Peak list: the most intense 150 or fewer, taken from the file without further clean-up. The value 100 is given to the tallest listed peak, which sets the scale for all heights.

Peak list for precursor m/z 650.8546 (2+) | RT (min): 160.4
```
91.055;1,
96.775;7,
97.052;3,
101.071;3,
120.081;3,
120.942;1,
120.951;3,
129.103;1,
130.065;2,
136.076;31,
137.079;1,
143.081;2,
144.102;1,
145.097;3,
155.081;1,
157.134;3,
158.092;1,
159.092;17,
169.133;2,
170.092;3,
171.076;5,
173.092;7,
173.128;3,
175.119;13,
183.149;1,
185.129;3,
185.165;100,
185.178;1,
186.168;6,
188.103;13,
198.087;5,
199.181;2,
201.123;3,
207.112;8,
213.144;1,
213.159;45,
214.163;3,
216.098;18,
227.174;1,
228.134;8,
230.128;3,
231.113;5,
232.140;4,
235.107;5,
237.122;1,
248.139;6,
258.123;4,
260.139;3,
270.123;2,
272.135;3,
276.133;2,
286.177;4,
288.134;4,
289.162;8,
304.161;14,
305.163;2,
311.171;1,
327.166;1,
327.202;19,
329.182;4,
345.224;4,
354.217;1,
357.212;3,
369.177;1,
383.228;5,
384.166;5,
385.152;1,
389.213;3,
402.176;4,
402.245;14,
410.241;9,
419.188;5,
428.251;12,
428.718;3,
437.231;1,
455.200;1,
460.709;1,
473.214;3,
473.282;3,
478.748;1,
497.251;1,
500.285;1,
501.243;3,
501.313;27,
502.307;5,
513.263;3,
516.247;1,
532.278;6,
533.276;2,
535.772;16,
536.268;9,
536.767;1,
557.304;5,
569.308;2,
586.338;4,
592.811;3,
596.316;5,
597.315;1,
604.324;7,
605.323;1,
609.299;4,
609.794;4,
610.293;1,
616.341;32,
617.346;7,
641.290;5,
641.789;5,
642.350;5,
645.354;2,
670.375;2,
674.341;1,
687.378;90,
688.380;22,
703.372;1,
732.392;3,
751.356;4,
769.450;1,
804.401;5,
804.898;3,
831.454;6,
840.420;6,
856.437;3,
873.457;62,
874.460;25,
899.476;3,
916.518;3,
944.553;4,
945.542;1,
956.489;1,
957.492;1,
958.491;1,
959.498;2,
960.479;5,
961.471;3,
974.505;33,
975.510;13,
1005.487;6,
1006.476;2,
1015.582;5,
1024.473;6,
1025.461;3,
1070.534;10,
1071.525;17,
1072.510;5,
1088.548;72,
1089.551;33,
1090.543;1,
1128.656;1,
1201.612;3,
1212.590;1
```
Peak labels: 175.119 (y1), 289.162 (y2), 402.245 (y3), 501.313 (y4), 616.341 (y5), 687.378 (y6), 873.457 (y7), 437.231 (y7++), 974.505 (y8), 1088.548 (y9), 213.159 (b2), 327.202 (b3), 428.251 (b4), 158.092 (y1-NH3), 272.135 (y2-NH3), 856.437 (y7-NH3), 428.718 (y7-NH3++), 956.489 (y8-H2O), 478.748 (y8-H2O++), 1070.534 (y9-H2O), 1071.525 (y9-NH3), 535.772 (y9-H2O++), 592.811 (y10-NH3++), 410.241 (b4-H2O), 596.316 (b5-H2O), 185.165 (a2), 188.103 (int(NT-CO)), 198.087 (int(NT-H2O)), 216.098 (int(NT)), 228.134 (int(LN)), 230.128 (int(WA-CO)), 258.123 (int(WA)), 260.139 (int(TW-CO)), 270.123 (int(TW-H2O)), 288.134 (int(TW)), 311.171 (int(LNT-H2O)), 329.182 (int(LNT)), 384.166 (int(NTW-H2O)), 402.176 (int(NTW)), 473.214 (int(NTWA)), 159.092 (W immonium), 186.168 (a2 isotope), 214.163 (b2 isotope), 536.268 (y9-H2O++ isotope), 536.767 (y9-H2O++ 2nd isotope), 597.315 (b5-H2O isotope), 617.346 (y5 isotope), 688.380 (y6 isotope), 874.460 (y7 isotope), 957.492 (y8-H2O isotope), 958.491 (y8-H2O 2nd isotope), 975.510 (y8 isotope), 1072.510 (y9-NH3 isotope), 1089.551 (y9 isotope), 1090.543 (y9 2nd isotope)
Likeliest peptide: VLNTWADVLNR, 0.50 or VINTWADVLNR, 0.50
The I/L forms fit the peaks equally well.

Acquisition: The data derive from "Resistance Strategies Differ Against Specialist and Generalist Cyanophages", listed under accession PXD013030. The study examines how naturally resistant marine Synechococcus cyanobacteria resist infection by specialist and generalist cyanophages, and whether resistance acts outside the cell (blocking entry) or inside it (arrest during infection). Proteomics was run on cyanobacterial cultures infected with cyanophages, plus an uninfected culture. Conditions of this sample: organism: Synechococcus; treatment: cyanophage infection. Proteolytic enzyme: trypsin. Acquisition: HCD on Q Exactive.